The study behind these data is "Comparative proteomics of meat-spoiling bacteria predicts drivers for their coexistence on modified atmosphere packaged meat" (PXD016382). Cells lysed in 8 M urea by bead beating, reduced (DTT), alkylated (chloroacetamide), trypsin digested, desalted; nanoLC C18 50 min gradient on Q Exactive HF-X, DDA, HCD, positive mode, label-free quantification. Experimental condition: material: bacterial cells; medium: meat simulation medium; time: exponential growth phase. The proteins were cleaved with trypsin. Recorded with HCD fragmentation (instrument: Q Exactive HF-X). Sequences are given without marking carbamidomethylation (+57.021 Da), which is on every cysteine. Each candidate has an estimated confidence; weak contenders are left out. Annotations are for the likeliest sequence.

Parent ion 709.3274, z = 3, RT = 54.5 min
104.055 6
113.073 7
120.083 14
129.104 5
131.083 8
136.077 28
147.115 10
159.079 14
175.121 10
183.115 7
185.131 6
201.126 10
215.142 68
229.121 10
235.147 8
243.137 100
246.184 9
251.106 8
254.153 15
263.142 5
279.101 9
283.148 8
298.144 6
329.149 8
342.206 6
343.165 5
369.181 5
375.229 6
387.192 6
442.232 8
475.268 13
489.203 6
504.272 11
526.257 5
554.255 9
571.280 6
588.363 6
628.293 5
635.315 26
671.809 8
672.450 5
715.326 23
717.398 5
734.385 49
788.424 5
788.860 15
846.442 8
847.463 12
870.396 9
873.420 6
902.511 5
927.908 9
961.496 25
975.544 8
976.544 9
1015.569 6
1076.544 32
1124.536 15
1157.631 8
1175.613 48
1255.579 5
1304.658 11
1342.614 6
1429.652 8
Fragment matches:
- 175.12: y1
- 475.27: y4
- 717.40: y6
- 846.44: y7
- 1124.54: y9
- 1255.58: y10
- 628.29: y10++
- 1342.61: y11
- 671.81: y11++
- 1429.65: y12
- 715.33: y12++
- 788.86: y13++
- 870.40: y14++
- 927.91: y15++
- 159.08: b2
- 387.19: b4
- 554.26: y9-NH3++
- 254.15: b3-H2O
- 369.18: b4-H2O
- 131.08: a2
- 104.06: immonium M
- 120.08: immonium F
- 136.08: immonium Y
Peptide: GTLDYFSSMYDEEIGKDR, almost certain, 99%
Theoretical neutral mass: 2124.9310 Da
Precursor mass error: +13.8 ppm
Protein's organism: Carnobacterium maltaromaticum
Measured neutral mass: 2124.960 Da
Stretches of unproven order: G1-T2, Y10-D11, E13-I14, G15-D17
Another precursor seems to contribute: IEVDNIVMEEVK (2+, m/z 709.38): y1 147.12, b2 243.14, y2 246.18, b3 342.21, y3 375.23, y4 504.27, b5 571.28, y5 635.32, y6 734.39, y9 1076.54, y10 1175.61, y11 1304.66